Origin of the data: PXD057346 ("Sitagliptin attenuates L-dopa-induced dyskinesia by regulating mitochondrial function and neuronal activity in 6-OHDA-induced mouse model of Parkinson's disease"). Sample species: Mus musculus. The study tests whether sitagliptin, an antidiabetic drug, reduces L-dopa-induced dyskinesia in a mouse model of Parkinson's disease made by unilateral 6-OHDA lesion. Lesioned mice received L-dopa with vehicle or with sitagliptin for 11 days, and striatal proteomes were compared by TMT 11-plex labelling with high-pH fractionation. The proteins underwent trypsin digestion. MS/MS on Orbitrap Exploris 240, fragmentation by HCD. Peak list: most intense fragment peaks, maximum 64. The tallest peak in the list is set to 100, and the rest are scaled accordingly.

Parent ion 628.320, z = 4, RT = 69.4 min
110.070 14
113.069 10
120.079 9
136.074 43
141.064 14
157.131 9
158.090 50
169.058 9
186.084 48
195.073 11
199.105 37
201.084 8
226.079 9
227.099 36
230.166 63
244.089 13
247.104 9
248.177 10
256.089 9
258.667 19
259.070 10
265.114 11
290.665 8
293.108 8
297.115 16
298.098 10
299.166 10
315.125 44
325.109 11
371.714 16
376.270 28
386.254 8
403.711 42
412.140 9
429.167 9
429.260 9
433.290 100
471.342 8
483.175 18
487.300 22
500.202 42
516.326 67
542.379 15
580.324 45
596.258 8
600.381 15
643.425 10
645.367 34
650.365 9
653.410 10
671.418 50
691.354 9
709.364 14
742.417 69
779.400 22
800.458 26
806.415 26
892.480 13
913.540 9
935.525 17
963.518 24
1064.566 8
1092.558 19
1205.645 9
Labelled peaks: y1 (376.270), y2 (433.290), y3 (580.324), y3^2 (290.665), y4 (709.364), y5 (806.415), y5^2 (403.711), b2 (186.084), b3 (315.125), b4 (429.167), b5 (500.202), y3-64 (516.326), y3-64^2 (258.667), y4-64 (645.367), y4-18 (691.354), y5-64 (742.417), y5-64^2 (371.714), b2-17 (169.058), b3-18 (297.115), b3-17 (298.098), b4-17 (412.140), b5-17 (483.175), b6-17 (596.258), b12-18^2 (779.400), a2 (158.090), internal EP-28 (199.105), internal AE (201.084), internal EN-18 (226.079), internal EP (227.099), internal EN (244.089), internal EY-28 (265.114), internal EY (293.108), internal NAI (299.166), internal LK(tmt) (471.342), internal K(tmt)E (487.300), internal ALK(tmt) (542.379), internal LK(tmt)E (600.381), internal K(tmt)EY (650.365), internal EALK(tmt) (671.418), immonium Y (136.074), tag ion (230.166)
Likeliest peptide: NAENAIEALK(tmt)EYEPEM(ox)GK(tmt)
Assignment confidence: high
Lower-ranked matches: none found
Modified residues: a TMT 6/10/11-plex tag on K10, oxidation on M16 and a TMT 6/10/11-plex tag on K18; Theoretical neutral mass: 2509.2776 Da; Precursor neutral mass: 2509.251 Da; Order not shown by the fragments: N1-A2, I6-E13